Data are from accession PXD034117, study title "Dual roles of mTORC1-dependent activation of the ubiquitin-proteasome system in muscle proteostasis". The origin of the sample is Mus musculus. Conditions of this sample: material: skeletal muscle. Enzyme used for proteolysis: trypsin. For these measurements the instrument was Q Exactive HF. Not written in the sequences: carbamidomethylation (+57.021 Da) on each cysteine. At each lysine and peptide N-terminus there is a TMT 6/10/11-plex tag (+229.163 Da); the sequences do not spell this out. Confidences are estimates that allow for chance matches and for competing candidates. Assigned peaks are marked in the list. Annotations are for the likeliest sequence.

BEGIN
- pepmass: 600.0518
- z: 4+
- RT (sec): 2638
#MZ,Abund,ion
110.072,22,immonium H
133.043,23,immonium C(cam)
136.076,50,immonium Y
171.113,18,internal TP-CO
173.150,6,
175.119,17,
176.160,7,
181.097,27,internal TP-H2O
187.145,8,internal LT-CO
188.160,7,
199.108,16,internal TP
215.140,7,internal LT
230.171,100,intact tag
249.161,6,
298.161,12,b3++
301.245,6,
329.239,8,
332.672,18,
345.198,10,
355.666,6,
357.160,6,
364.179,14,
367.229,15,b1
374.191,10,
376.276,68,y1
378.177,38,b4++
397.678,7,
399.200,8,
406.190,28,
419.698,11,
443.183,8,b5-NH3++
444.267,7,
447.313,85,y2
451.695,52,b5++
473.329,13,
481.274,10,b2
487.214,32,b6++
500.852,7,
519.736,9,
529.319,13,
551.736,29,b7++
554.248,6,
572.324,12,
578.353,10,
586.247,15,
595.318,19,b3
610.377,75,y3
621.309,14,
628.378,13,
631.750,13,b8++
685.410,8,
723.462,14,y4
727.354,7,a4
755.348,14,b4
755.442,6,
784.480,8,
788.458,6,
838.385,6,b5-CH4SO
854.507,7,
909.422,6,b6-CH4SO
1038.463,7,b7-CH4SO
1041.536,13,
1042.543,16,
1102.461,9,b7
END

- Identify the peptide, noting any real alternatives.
  HNNCM(ox)AECLTPTIYAK
Estimated confidence: firm